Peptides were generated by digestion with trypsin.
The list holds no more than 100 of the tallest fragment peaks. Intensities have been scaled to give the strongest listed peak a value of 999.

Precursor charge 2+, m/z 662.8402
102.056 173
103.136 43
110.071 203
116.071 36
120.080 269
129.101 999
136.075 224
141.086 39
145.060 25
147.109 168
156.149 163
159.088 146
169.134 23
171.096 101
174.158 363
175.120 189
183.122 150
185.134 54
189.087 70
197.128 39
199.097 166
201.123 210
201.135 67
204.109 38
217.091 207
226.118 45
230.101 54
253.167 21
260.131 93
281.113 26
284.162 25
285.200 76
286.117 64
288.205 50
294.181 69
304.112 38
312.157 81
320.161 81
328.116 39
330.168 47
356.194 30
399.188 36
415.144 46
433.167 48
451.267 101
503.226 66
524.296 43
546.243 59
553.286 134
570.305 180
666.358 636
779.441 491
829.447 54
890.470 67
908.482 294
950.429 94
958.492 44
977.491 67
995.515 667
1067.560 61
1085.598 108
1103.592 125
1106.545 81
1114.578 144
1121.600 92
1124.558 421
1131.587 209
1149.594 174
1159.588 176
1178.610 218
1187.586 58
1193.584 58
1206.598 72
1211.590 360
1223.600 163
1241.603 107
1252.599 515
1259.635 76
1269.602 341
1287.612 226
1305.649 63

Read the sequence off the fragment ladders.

Precursor at m/z 662.8402 and 2+, hence neutral mass 1323.666 Da.

With water plus a proton (19.018) as the starting point, the y ladder from the C-terminus reads:
y1 175.120: +156.102 = R
y2 288.205: +113.085 = L/I
y3 451.267: +163.062 = Y
y5 666.358: +215.091 = possibly N + T, or Q + S (order not shown)
y6 779.441: +113.083 = L/I
y7 908.482: +129.041 = E
y8 995.515: +87.033 = S
y9 1124.558: +129.043 = E
y10 1211.590: +87.032 = S
Step from the final y ion to the whole peptide (MH+): 113.08 = L/I

b series (read from the N-terminus; start 1.007, a proton):
b2 201.123: +200.116 = possibly L/I + S, or T + V (order not shown)
b3 330.168: +129.045 = E
b5 546.243: +216.075 = possibly C + L/I, or D + T, or E + S (order not shown)

Reading, N- to C-terminus: LSESEL[215.091 Da]YLR (unresolved stretches are given as masses). Each L may be isoleucine.

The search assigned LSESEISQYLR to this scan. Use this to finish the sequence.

The gap of 215.091 is SQ, calculated 215.091.
Peptide mass: 1323.667 Da (calculated).

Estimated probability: 99%
What each peak is: {"immonium E": 102.056, "immonium Y": 136.075, "y1": 175.120, "b2": 201.123, "y2": 288.205, "int(SES)": 304.112, "b3-H2O": 312.157, "b3": 330.168, "b4-H2O": 399.188, "y3": 451.267, "b5": 546.243, "y5": 666.358, "y6": 779.441, "y7-H2O": 890.470, "y7": 908.482, "y8": 995.515, "y9-H2O": 1106.545, "y9": 1124.558, "y10-H2O": 1193.584, "y10": 1211.590}